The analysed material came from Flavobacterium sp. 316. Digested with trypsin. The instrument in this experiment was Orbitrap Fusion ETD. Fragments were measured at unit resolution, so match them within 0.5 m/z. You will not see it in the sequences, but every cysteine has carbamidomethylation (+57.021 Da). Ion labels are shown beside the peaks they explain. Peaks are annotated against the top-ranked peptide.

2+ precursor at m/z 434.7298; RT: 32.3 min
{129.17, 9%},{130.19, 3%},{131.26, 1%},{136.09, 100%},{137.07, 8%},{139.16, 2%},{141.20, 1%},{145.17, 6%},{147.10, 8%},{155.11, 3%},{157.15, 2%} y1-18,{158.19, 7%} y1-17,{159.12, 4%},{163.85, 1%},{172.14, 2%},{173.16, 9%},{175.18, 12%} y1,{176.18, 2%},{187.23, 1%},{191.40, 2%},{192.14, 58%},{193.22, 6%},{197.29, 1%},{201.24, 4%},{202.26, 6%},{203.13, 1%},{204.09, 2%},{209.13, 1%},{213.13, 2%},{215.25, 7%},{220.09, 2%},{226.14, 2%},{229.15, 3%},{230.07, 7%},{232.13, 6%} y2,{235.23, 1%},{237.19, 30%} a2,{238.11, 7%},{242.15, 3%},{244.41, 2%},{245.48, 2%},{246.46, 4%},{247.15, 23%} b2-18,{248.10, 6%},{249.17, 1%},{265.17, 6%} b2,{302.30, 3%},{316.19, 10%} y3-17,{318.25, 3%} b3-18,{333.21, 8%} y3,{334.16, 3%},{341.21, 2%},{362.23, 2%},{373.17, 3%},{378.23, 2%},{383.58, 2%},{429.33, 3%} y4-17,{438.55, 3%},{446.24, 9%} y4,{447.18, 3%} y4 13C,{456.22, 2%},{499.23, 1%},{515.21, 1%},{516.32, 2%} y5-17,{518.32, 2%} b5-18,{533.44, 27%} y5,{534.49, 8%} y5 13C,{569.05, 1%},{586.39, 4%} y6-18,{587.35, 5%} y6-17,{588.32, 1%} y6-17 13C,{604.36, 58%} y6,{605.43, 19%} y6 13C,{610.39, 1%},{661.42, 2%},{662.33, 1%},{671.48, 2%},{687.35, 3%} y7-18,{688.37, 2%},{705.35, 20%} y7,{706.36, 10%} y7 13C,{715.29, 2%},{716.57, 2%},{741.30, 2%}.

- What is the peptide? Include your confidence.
  YTASLTGR [confident, 99%]

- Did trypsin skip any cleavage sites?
  No missed cleavages.